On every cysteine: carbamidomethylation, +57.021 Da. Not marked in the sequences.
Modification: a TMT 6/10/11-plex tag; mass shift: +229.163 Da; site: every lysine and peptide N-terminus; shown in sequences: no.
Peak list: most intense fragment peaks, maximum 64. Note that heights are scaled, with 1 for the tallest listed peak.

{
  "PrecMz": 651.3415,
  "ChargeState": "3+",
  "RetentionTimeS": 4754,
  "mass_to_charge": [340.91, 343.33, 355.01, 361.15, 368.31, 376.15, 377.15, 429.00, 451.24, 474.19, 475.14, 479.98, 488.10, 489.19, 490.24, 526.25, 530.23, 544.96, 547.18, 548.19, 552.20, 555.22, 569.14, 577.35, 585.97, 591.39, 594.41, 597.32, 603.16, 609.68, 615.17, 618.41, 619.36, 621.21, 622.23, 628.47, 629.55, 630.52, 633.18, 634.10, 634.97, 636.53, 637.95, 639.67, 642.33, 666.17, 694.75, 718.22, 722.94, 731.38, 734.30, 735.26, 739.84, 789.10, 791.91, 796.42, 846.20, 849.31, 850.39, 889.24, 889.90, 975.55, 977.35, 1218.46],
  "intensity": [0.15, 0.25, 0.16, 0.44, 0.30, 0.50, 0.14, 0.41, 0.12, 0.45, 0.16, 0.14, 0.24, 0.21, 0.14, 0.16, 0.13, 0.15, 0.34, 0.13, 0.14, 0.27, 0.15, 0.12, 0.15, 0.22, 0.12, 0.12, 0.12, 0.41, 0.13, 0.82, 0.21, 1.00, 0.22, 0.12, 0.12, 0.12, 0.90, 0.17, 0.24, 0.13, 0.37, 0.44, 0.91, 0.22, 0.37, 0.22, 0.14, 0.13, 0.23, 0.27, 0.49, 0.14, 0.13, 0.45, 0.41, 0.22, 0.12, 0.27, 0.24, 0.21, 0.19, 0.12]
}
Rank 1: LPDYQEQDIFLWR [0.50]; IPDYQEQDIFLWR [0.50]
Measured neutral mass: 1951.003 Da
Interpreted peaks for the first candidate:
  361.15 y2+
  474.19 y3+
  475.14 y3+ 13C
  488.10 b6++
  552.20 b7++
  555.22 b3+
  609.68 b8++
  621.21 y4+
  622.23 y4+ 13C
  666.17 b9++
  718.22 b4+
  734.30 y5+
  739.84 b10++
  796.42 b11++
  849.31 y6+
  850.39 y6+ 13C
  889.90 b12++
  975.55 b6+
  977.35 y7+
  1218.46 b8+

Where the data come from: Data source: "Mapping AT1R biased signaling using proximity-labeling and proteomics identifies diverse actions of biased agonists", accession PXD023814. Sample organism: Homo sapiens. Sample details: material: cells (streptavidin-enriched proximity-labeled proteins); genotype: doxycycline-inducible AT1R-APEX overexpression; extract: biotin-streptavidin enrichment; method: TMT multiplexed labeling, Orbitrap. Cleavage enzyme: trypsin. Fragmented using CID. The fragment scans are low resolution (about ±0.5 m/z).